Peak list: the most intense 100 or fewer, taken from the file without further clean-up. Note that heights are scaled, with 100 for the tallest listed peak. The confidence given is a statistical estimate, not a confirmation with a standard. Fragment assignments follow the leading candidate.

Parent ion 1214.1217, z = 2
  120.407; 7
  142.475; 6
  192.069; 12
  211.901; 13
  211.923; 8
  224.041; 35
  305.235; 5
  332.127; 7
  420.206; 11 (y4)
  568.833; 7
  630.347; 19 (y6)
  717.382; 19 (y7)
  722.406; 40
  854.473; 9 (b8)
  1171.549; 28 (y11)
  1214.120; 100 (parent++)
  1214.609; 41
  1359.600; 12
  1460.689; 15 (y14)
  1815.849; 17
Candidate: VVNNGKLEITSTPNQDSPLSEGK (confidence 90%)
Formula: C102H171N29O39; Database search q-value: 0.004; Protein: Superoxide dismutase [Mn] (sodA, P54375); Protein's organism: Bacillus subtilis; Cleavage: one end was not made by the enzyme; Stretches of unproven order: V1-E8, T10-T12, P13-D16, P18-L19, S20-K23

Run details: The sample was sourced from Bacillus subtilis subsp. subtilis str. 168. Recorded for this sample: strain: 168. Proteolysis was carried out with trypsin. The instrument in this experiment was Q Exactive.